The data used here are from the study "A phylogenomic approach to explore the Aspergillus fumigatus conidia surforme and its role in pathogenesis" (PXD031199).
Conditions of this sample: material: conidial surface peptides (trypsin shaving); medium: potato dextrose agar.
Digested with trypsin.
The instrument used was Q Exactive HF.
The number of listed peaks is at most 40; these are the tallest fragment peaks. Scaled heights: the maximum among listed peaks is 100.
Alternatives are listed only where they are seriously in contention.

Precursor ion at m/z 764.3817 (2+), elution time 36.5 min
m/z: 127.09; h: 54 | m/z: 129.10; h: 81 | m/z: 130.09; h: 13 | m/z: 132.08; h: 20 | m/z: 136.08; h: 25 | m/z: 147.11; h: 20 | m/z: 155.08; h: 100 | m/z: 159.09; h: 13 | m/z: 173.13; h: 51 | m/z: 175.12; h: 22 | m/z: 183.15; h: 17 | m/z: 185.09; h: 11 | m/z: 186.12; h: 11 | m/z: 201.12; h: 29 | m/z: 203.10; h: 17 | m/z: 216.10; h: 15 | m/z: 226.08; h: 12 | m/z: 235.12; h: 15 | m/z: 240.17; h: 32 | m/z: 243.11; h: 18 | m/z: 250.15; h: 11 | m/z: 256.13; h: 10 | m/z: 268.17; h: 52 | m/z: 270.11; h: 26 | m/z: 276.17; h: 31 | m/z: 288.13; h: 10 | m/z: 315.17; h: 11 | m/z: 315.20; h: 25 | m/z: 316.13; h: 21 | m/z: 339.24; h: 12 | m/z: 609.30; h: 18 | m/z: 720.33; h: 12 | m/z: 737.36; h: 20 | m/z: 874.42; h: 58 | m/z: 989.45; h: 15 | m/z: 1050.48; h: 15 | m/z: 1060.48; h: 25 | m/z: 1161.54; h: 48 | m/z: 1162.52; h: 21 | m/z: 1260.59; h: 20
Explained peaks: y1+ 175.12; y2+ 276.17; y5+ 609.30; y6+ 737.36; y7+ 874.42; y8+ 989.45; y9+ 1060.48; y10+ 1161.54; y11+ 1260.59; b2+ 155.08; b3+ 268.17; y6-NH3+ 720.33; b3-H2O+ 250.15; a2+ 127.09; a3+ 240.17; int VT-CO 173.13; int VT 201.12
Best hit: GPIVTADHQGFETR (very strong, 99%)
Modifications: none; Chemical formula: C66H102N20O22; Explained intensity: 58%; Termini: one end was not made by the enzyme; Order taken from the database: G1-P2, G10-E12